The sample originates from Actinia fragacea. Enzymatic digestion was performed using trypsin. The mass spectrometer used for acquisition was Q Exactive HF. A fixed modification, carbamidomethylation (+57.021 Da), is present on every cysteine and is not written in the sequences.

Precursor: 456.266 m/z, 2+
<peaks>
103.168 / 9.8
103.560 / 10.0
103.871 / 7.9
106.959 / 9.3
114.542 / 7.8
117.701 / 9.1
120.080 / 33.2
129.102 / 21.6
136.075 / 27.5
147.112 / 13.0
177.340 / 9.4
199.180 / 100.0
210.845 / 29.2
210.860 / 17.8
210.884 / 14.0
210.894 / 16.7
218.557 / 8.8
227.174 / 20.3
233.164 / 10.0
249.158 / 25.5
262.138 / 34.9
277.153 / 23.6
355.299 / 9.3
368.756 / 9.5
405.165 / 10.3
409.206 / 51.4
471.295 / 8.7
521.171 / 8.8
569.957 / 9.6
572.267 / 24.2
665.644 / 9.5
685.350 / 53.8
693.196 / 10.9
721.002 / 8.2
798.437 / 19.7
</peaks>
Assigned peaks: {"imm(F)": 120.08, "y1-H2O": 129.10, "imm(Y)": 136.08, "y1": 147.11, "a2": 199.18, "b2": 227.17, "internal LY-CO": 249.16, "y2": 262.14, "internal LY": 277.15, "y3": 409.21, "y4": 572.27, "y5": 685.35, "y6": 798.44}
Plausible peptides:
1) LILYFDK, probability 98%
PTMs: none
Chemical formula: C46H70N8O11
Calculated monoisotopic mass: 910.5164 Da
Bond coverage: 6 of 6
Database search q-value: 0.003
Precursor neutral mass: 910.517 Da
Residues whose order the peaks leave open: none